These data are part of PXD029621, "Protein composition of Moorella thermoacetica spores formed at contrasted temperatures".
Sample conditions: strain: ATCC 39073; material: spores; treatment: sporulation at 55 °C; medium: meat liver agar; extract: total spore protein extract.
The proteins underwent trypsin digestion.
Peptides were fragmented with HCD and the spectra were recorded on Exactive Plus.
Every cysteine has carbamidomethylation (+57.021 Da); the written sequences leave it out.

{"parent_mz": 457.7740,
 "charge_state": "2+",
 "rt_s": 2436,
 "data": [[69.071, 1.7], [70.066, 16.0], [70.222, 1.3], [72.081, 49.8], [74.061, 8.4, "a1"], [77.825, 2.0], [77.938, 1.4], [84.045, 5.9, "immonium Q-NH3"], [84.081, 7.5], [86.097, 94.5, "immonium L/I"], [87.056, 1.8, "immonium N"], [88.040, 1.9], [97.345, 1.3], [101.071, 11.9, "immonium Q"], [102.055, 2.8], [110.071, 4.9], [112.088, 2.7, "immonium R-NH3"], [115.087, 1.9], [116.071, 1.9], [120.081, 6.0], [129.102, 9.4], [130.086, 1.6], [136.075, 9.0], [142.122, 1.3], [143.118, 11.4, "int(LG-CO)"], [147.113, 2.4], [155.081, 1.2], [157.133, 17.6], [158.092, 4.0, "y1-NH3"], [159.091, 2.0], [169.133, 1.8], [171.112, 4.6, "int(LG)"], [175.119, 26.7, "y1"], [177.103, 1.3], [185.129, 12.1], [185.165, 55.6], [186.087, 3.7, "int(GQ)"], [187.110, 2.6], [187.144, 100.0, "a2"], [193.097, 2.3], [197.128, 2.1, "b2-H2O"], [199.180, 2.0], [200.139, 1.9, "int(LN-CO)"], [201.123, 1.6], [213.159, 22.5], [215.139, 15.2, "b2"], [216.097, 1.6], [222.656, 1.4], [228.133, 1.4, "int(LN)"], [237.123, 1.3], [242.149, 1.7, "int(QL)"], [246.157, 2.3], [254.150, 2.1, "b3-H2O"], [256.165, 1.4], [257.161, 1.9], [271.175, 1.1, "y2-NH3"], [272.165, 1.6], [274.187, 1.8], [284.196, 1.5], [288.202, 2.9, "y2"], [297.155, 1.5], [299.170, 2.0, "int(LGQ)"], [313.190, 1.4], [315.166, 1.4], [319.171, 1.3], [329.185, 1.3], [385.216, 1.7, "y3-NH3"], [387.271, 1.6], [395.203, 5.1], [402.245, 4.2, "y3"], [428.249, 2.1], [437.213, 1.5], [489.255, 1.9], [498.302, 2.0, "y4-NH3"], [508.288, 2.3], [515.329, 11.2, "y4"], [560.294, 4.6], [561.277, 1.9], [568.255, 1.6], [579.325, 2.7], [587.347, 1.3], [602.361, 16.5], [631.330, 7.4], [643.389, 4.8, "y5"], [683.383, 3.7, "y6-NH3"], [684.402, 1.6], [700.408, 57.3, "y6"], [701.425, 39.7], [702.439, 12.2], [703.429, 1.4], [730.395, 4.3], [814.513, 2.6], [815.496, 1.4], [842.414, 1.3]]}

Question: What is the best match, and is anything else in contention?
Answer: TLGQLNLR
Reliability: high
Runners-up: none
Probably co-isolated: VIVSQLVR/2 at m/z 457.30, with b2 213.159, y2 274.187, y3 387.271, y5 602.361, y6 701.425, y7 814.513